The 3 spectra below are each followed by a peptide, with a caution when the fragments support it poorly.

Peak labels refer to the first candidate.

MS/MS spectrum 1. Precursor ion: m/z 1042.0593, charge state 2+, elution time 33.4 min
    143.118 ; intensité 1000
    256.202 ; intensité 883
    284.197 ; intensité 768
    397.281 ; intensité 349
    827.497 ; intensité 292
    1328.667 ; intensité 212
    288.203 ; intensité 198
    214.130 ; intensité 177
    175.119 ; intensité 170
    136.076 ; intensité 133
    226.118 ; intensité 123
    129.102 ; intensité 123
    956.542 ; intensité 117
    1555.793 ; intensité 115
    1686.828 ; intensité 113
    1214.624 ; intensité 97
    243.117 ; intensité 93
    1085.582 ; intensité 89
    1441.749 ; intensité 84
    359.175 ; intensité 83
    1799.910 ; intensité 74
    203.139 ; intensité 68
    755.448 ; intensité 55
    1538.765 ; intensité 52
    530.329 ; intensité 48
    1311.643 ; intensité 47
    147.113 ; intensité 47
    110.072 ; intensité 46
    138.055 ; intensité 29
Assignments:
  175.119 y1
  288.203 y2
  530.329 y4
  827.497 y7
  956.542 y8
  1085.582 y9
  1214.624 y10
  1328.667 y11
  1441.749 y12
  1555.793 y13
  1686.828 y14
  1799.910 y15
  284.197 b2
  397.281 b3
  755.448 b6
  1311.643 y11-NH3
  1538.765 y13-NH3
  143.118 a1
  256.202 a2
  359.175 int LMN
Possible sequences:
* [+57.0215]-ILLMNLNEEEPTVLELR - medium, 70%

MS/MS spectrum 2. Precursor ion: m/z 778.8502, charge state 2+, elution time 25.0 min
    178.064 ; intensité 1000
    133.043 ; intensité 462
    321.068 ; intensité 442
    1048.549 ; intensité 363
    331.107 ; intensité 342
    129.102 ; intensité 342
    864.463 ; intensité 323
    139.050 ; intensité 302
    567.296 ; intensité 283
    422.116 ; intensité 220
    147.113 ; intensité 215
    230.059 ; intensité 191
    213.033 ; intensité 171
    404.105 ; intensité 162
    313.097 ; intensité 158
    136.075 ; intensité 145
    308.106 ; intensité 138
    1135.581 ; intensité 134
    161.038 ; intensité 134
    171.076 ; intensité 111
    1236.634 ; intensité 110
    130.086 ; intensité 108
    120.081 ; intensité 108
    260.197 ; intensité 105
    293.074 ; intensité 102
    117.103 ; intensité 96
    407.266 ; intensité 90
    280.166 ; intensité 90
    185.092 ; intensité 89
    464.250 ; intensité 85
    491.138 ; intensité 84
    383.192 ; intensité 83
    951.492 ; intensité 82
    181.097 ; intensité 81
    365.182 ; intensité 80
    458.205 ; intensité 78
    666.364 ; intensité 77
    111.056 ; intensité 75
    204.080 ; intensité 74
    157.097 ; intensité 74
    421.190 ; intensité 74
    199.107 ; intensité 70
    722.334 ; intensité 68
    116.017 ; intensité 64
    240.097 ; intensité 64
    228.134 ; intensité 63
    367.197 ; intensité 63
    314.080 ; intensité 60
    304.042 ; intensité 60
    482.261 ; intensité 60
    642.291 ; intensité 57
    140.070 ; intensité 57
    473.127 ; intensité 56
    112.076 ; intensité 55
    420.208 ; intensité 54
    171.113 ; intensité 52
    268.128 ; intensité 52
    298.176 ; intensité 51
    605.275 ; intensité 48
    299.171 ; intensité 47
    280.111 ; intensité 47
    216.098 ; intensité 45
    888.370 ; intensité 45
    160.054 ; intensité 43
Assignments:
  147.113 y1
  260.197 y2
  407.266 y3
  567.296 y4
  666.364 y5
  864.463 y7
  951.492 y8
  1048.549 y9
  1135.581 y10
  1236.634 y11
  321.068 b2
  422.116 b3
  129.102 y1-H2O
  130.086 y1-NH3
  404.105 b3-H2O
  491.138 b4-H2O
  133.043 a1
  293.074 a2
  280.166 int PTV-H2O
  298.176 int PTV
  383.192 int PSPT
  421.190 int C[+57.0215]FL
  458.205 int PTVC[+57.0215]
  482.261 int PSPTV
  605.275 int PTVC[+57.0215]F
  642.291 int PSPTVC[+57.0215]
  120.081 imm(F)
Possible sequences:
* C[+57.0215]C[+57.0215]TSPSPTVC[+57.0215]FLK - high, 99%
Species: Equus caballus
Specificity: one end was not made by the enzyme

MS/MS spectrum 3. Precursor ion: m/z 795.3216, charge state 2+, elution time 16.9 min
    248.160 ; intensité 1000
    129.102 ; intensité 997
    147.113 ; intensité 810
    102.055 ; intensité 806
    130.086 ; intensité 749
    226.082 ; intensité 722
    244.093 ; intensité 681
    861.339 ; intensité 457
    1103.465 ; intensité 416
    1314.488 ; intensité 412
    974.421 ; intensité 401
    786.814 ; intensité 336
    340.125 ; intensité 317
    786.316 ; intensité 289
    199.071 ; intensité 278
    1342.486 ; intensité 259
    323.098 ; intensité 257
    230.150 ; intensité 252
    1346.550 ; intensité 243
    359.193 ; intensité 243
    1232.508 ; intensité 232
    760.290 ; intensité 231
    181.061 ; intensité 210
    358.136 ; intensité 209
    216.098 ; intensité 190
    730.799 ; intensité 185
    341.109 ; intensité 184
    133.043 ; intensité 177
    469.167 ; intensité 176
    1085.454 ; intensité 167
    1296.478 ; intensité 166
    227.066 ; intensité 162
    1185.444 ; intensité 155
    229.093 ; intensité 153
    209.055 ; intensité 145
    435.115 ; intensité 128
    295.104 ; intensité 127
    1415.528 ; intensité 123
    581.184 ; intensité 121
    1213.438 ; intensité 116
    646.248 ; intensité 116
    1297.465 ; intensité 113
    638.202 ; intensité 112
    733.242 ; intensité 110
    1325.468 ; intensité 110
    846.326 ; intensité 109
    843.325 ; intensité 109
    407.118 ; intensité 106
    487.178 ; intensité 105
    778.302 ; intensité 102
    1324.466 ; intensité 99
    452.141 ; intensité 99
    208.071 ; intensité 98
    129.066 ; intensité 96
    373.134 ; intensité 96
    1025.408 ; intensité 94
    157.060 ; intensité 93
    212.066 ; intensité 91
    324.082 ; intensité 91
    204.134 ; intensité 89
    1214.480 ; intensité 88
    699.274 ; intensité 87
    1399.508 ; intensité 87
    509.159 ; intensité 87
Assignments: none
Possible sequences: none found

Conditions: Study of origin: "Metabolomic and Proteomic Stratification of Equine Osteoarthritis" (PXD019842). Sample organism: Equus caballus. Protein digestion was performed with trypsin. The instrument was Q Exactive.